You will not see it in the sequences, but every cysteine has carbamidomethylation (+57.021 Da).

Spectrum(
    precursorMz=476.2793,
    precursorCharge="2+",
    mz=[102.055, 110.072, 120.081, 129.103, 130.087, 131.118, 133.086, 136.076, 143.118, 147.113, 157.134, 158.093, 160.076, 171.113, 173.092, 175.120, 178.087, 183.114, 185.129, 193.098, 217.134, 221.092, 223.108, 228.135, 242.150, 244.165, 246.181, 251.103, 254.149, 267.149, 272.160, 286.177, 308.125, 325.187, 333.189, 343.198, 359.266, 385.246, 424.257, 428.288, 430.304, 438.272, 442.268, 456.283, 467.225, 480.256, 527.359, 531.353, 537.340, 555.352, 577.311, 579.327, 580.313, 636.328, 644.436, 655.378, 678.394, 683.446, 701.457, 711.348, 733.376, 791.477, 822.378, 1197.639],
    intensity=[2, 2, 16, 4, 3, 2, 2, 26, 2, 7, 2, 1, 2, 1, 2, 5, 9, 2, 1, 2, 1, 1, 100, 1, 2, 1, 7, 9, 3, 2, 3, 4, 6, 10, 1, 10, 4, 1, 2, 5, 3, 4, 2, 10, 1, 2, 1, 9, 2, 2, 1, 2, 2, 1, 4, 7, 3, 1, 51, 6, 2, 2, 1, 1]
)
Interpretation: SYGLTALVK
Reliability: firm, 99%
PTMs: none
Intensity explained: 69%
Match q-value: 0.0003
Protein: AP-1 complex subunit gamma (Tb04.5E12.910, Q580A4)
Protein positions: 523-531
Protein's organism: Trypanosoma brucei
Labelled peaks: 129.103 (y1-H2O), 130.087 (y1-NH3), 136.076 (imm(Y)), 143.118 (int. GL-CO), 147.113 (y1), 157.134 (int. AL-CO), 171.113 (int. GL), 173.092 (int. TA), 185.129 (int. AL), 193.098 (int. YG-CO), 221.092 (int. YG), 223.108 (a2), 246.181 (y2), 251.103 (b2), 254.149 (int. GLT-H2O), 272.160 (int. GLT), 286.177 (int. LTA), 308.125 (b3), 343.198 (int. GLTA), 359.266 (y3), 385.246 (int. TALV), 430.304 (y4), 531.353 (y5), 644.436 (y6), 683.446 (y7-H2O), 701.457 (y7)

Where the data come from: This one is from Trypanosoma brucei. Sample details: material: cells; time: bloodstream form. Cleavage enzyme: trypsin. The peptides were measured on Q Exactive. Processing: isotope clusters collapsed and converted to charge 1; other peaks left as measured.